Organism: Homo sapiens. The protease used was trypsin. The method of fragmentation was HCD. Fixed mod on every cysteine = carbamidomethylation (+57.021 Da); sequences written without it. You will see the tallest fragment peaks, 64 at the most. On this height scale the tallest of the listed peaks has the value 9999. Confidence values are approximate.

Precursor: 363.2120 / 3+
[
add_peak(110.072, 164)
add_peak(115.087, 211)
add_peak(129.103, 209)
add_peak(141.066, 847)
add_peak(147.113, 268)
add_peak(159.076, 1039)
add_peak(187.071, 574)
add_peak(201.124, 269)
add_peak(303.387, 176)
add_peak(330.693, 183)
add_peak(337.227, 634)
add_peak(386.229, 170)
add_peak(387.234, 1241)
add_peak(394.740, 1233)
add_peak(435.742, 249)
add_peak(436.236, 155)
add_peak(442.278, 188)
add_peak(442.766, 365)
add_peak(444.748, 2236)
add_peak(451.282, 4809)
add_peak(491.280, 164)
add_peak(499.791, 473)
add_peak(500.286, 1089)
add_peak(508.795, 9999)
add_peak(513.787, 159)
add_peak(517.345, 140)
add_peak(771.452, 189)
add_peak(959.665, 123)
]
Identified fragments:
147.113 → y_1
517.345 → y_4
337.227 → y_5++
394.740 → y_6++
451.282 → y_7++
508.795 → y_8++
187.071 → b_2
129.103 → y_1-H2O
771.452 → y_6-NH3
386.229 → y_6-NH3++
442.278 → y_7-H2O++
442.766 → y_7-NH3++
499.791 → y_8-H2O++
500.286 → y_8-NH3++
159.076 → a_2
Interpretation: ADLDRTLRK
Est. probability: 0.99
Protein match: DNA repair protein RAD50 (RAD50, Q92878); Residues: 512-520; Order taken from the database: T6-R8